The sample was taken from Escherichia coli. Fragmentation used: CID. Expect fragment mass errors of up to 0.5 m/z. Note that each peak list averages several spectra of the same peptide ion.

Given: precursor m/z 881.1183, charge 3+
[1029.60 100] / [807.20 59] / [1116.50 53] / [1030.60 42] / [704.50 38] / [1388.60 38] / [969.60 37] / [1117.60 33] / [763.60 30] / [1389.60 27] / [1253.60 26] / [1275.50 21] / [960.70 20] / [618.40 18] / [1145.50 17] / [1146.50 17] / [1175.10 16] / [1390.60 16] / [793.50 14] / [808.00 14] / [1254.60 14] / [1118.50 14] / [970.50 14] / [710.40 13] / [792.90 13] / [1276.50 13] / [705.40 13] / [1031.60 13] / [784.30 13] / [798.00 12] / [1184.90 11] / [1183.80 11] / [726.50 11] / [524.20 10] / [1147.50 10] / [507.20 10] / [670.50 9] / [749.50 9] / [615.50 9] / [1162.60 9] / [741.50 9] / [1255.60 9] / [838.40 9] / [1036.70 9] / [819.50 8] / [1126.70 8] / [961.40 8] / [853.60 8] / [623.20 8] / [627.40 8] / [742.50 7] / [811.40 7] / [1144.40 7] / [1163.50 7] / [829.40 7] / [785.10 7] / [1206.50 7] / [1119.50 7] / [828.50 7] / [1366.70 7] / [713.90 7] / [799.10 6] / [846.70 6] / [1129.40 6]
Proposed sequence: RDLWVASSC[Carbamidomethyl]SLLHSPIDLSVETR (confidence 0.99)
Modifications: carbamidomethylation on C9; Chemical formula: C114H185N33O37S; Share of listed intensity explained: 63%; Backbone bonds with an ion: 9 of 22; From protein: 5-methyltetrahydropteroyltriglutamate--homocysteine methyltransferase (metE, P25665); Stretches of unproven order: R1-S7, S8-S10, P15-I16, L18-E21, T22-R23
Matched peaks: 618.40: y11-18^2+, 627.40: y11^2+, 704.50: y6, 705.40: y6 13C, 763.60: b13^2+, 798.00: b14-18^2+, 807.20: b14^2+, 811.40: b7-17, 819.50: y7, 828.50: b7, 969.60: b17^2+, 1029.60: y9, 1030.60: y9 13C, 1116.50: y10, 1117.60: y10 13C, 1144.40: b10-18, 1145.50: b10-17, 1162.60: b10, 1163.50: b10 13C, 1183.80: b21^2+, 1253.60: y11, 1254.60: y11 13C, 1275.50: b11, 1276.50: b11 13C, 1366.70: y12, 1388.60: b12, 1389.60: b12 13C